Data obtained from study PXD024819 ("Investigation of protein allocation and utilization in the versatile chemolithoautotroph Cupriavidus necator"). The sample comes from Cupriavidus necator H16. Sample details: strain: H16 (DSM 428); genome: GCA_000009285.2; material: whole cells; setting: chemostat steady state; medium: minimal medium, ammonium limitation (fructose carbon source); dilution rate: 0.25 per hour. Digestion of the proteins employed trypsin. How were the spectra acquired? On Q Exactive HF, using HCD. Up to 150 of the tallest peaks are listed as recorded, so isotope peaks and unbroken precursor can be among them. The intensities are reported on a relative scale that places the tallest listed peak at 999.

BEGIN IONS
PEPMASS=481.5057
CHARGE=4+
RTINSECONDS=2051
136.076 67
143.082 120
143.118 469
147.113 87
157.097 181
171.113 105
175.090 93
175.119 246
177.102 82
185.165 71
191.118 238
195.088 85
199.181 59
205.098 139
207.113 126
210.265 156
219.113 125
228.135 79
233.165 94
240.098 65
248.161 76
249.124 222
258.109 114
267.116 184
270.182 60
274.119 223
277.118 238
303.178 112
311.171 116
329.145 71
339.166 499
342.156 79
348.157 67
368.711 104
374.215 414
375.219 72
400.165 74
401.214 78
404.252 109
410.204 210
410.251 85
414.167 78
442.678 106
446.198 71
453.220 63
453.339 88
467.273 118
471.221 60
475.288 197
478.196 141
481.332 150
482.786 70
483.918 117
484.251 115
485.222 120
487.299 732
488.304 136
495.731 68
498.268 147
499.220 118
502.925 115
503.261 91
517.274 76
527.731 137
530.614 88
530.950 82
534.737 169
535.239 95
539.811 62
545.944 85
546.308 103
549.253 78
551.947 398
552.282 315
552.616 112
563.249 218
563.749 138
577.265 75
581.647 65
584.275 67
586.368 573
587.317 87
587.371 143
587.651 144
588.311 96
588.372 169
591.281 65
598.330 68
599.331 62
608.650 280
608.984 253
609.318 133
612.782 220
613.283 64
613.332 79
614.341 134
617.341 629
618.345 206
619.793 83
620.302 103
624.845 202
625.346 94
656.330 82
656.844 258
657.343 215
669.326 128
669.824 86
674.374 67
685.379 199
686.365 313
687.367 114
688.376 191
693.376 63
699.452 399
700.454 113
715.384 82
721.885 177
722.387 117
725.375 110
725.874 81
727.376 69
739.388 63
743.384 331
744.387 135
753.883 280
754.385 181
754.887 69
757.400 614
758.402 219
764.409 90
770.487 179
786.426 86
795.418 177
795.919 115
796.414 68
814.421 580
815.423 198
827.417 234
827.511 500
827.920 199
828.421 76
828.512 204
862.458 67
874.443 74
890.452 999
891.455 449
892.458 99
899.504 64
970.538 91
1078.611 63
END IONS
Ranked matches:
- VGIFGHSM(ox)GGHGALVLAQR, 99%
Modified residues: oxidation on M8
Chemical formula: C84H135N27O23S
Calculated monoisotopic mass: 1921.9945 Da
Protein: S-formylglutathione hydrolase (fghA, Q0K1Y9)
Residues: 142-160
Precursor neutral mass: 1921.994 Da
Ion assignments: 157.097: b2+ | 175.119: y1+ | 270.182: b3+ | 303.178: y2+ | 342.156: int FGH | 374.215: y3+ | 375.219: y3+ isotope | 471.221: b10-H2O++ | 483.918: y14+++ | 484.251: y14+++ isotope | 487.299: y4+ | 488.304: y4+ isotope | 502.925: y15+++ | 503.261: y15+++ isotope | 517.274: b16+++ | 539.811: y11++ | 551.947: y16+++ | 552.282: y16+++ isotope | 552.616: y16+++ 2nd isotope | 577.265: b12++ | 586.368: y5+ | 587.371: y5+ isotope | 608.650: y18+++ | 608.984: y18+++ isotope | 609.318: y18+++ 2nd isotope | 612.782: b13++ | 613.283: b13++ isotope | 613.332: y12++ | 624.845: y13-CH4SO++ | 625.346: y13-CH4SO++ isotope | 656.844: y13++ | 657.343: y13++ isotope | 669.326: b14++ | 669.824: b14++ isotope | 693.376: y14-CH4SO++ | 699.452: y6+ | 700.454: y6+ isotope | 721.885: y15-CH4SO++ | 722.387: y15-CH4SO++ isotope | 725.375: y14++ | 725.874: y14++ isotope | 753.883: y15++ | 754.385: y15++ isotope | 754.887: y15++ 2nd isotope | 770.487: y7+ | 795.418: y16-CH4SO++ | 795.919: y16-CH4SO++ isotope | 796.414: y16-CH4SO++ 2nd isotope | 827.417: y16++ | 827.511: y8+ | 827.920: y16++ isotope | 828.421: y16++ 2nd isotope | 828.512: y8+ isotope | 1078.611: y11+